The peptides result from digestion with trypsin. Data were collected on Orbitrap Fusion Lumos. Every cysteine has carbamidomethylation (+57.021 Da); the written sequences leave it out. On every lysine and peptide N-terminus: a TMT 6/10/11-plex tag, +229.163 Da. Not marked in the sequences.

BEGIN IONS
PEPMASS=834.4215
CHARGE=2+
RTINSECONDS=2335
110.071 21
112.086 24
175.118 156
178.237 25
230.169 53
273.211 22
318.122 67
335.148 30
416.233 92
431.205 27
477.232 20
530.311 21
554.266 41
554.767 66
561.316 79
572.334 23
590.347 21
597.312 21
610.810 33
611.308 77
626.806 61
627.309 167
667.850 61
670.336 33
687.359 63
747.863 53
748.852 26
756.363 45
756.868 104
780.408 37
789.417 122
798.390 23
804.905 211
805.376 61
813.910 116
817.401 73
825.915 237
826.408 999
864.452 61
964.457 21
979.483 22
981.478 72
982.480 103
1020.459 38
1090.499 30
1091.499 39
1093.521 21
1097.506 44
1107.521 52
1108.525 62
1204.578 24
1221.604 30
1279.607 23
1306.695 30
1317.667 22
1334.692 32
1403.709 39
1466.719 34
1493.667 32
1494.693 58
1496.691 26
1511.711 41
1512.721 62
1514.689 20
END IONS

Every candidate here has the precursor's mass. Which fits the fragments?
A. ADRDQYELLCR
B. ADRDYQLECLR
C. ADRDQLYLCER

Choice A (ADRDQYELLCR). Tally of matched b and y ions: 11 for A, 7 for B and 6 for C.

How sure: 0.99
Interpreted peaks: 112.086 -> imm. R-NH3, 175.118 -> y1, 230.169 -> tag ion, 273.211 -> a1, 318.122 -> y2-NH3, 335.148 -> y2, 416.233 -> b2, 431.205 -> y3-NH3, 554.266 -> b7^2, 561.316 -> y4, 572.334 -> b3, 610.810 -> b8^2, 626.806 -> y9^2, 670.336 -> b4-NH3, 687.359 -> b4, 798.390 -> b5-NH3, 964.457 -> y7-NH3, 981.478 -> y7, 1090.499 -> b7-NH3, 1091.499 -> b7-NH3 isotope, 1107.521 -> b7, 1108.525 -> b7 isotope